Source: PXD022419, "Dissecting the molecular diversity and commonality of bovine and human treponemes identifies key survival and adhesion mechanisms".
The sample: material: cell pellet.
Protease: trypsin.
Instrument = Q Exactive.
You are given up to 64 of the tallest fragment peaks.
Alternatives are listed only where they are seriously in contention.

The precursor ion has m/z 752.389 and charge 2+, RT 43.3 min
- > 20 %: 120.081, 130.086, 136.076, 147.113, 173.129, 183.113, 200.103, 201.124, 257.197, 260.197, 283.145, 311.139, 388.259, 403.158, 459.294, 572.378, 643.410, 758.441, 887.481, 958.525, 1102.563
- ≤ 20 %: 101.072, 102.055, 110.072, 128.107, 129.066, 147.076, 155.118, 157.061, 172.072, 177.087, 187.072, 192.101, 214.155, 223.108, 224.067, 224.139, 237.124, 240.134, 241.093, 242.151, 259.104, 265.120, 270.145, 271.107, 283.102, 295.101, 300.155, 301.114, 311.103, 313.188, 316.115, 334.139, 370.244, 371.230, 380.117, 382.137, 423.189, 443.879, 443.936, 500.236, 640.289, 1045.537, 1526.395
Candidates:
- LSSNGSAEDALAQIK, very strong
Modified residues: none
Elemental formula: C62H106N18O25
Matched intensity: 54%
Source protein: AAA-ATPase-like domain-containing protein (HMPREF9195_00984, A0AA87NUX5)
Residues: 486-500
Precursor neutral mass: 1502.763 Da
Labelled peaks:
459.294 y4
147.113 y1
173.129 a2
958.525 y9
201.124 b2
183.113 b2-H2O
643.410 y6
200.103 internal AQ
758.441 y7
887.481 y8
388.259 y3
572.378 y5
1102.563 y11
130.086 y1-NH3
260.197 y2
259.104 internal SNG
371.230 y3-NH3
270.145 b3-H2O
101.072 imm Q
1045.537 y10
370.244 y3-H2O
313.188 internal LAQ
172.072 internal NG
316.115 internal AED
241.093 internal SNG-H2O
187.072 internal DA
214.155 internal QI-CO
300.155 internal DAL
102.055 imm E
242.151 internal QI